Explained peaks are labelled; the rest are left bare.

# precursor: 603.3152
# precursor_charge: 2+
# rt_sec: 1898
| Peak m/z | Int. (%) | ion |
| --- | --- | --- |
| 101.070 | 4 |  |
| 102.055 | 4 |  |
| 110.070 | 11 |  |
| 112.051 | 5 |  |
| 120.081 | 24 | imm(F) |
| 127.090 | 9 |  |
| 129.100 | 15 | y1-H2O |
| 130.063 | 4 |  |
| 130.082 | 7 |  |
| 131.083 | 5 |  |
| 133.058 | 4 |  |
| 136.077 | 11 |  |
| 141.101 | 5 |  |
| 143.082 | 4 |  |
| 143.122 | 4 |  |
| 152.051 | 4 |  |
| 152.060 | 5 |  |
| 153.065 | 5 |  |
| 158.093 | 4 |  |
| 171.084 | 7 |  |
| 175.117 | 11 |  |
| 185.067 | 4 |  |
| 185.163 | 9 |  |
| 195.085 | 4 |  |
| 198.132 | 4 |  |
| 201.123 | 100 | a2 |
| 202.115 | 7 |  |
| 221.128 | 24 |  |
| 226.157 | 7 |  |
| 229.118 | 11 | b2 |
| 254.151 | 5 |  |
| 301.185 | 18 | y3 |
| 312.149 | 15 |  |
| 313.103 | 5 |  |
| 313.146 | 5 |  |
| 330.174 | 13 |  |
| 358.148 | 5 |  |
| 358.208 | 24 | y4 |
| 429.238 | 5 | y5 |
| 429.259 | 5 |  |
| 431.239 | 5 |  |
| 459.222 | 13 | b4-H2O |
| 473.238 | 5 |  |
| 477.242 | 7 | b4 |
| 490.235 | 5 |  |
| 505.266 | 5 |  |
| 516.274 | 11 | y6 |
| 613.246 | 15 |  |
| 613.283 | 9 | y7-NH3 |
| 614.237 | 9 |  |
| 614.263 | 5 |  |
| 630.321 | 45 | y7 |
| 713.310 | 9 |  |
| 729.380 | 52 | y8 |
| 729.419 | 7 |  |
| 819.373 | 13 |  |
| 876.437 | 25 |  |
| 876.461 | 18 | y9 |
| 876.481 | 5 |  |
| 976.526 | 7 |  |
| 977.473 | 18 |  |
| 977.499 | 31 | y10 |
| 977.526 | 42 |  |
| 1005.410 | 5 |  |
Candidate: DITFVNSAGPGK (99%)
Elemental formula: C53H84N14O18
Precursor error: +5.8 ppm
Explained intensity: 48%
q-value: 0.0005

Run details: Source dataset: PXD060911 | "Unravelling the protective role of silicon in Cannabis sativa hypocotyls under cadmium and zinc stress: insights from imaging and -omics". This one is from Cannabis sativa. Sample details: material: hypocotyl; treatment: cadmium + silicon. Protein cleavage by trypsin. Fragmentation by CID; spectra measured on TripleTOF 6600.